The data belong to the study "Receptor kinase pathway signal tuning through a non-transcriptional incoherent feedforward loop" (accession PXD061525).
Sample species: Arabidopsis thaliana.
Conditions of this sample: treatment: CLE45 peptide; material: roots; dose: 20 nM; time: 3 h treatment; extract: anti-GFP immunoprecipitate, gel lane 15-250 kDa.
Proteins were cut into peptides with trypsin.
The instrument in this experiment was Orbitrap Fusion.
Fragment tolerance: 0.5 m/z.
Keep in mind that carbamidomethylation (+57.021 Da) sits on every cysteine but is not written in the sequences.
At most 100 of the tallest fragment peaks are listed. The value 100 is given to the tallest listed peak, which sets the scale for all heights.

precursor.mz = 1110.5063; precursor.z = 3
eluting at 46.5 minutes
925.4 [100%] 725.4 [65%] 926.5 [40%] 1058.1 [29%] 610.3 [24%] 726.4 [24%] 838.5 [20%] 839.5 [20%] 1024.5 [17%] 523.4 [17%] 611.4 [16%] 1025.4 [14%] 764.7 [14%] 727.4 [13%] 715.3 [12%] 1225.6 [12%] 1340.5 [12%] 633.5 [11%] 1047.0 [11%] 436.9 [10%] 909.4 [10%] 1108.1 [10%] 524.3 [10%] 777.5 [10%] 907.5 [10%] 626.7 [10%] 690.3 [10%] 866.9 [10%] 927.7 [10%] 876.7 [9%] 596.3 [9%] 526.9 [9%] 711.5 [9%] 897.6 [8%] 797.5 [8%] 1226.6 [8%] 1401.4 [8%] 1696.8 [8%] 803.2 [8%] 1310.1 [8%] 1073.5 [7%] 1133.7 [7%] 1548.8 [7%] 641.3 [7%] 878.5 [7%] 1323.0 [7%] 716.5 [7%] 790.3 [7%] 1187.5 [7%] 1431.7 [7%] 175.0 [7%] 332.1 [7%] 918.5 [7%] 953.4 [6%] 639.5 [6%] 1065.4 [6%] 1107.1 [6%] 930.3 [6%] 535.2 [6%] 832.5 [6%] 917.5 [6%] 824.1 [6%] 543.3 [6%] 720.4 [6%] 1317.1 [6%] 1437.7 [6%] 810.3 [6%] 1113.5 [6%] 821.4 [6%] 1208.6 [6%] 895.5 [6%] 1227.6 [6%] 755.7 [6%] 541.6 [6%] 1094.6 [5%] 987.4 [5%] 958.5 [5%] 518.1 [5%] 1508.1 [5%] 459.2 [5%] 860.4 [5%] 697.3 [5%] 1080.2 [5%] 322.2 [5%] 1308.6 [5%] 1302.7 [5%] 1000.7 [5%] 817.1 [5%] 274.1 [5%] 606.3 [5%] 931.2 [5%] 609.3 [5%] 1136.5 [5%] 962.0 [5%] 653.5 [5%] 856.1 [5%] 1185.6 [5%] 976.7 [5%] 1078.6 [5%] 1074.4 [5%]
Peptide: YSVSSSTTTTTADFIADQNNNSVSIDSNSFR - 0.99
Chemical formula: C138H213N39O57; Mass error: +0.1 ppm; Cleavages seen: 11 of 30
Annotation: 925.4 y8; 725.4 y6; 926.5 y8 isotope; 610.3 y5; 726.4 y6 isotope; 838.5 y7; 1024.5 y9; 523.4 y4; 1225.6 y11; 907.5 y8-18; 1226.6 y11 isotope; 1696.8 y15; 1187.5 b12; 1431.7 b14-18; 175.0 y1; 332.1 b3-18; 821.4 y7-17; 1302.7 b13